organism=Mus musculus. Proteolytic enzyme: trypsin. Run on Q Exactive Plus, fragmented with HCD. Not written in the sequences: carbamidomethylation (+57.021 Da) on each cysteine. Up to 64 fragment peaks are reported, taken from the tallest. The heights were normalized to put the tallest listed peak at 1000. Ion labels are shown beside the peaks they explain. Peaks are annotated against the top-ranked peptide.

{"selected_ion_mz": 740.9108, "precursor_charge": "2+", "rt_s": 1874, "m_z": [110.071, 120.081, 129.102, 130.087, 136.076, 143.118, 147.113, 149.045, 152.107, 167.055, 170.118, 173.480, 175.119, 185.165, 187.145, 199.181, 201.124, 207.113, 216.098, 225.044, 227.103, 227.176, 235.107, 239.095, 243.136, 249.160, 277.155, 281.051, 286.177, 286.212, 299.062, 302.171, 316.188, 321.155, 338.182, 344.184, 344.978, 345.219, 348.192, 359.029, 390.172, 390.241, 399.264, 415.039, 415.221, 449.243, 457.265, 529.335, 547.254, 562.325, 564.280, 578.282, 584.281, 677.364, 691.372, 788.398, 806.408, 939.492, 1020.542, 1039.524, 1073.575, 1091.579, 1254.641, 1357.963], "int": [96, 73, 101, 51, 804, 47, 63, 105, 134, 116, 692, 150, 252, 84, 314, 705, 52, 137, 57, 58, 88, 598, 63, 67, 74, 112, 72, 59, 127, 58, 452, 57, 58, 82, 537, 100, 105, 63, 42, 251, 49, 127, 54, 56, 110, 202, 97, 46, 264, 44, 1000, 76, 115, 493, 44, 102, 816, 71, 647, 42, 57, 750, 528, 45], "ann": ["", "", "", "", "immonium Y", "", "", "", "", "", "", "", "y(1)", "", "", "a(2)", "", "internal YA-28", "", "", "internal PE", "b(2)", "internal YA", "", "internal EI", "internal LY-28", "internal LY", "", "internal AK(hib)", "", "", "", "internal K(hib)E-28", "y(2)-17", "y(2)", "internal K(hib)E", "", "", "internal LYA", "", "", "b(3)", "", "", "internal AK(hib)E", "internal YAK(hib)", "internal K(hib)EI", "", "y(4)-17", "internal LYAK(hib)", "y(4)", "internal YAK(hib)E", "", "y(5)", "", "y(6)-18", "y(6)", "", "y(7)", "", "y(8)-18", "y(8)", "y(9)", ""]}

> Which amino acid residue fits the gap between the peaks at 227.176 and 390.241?
The spacing of 163.065 matches tyrosine (Y), whose residue mass is 163.063.

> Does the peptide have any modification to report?
Yes. Modification list: hydroxyisobutyrylation on K5.

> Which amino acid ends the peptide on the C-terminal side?
R, arginine.

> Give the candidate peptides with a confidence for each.
LLYAK(hib)EIPEYR (prob. 0.90)

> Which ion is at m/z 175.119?
For m/z 175.119, the assignment is y(1): the last residue (R), charge 1+.

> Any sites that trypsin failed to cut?
Count: 0.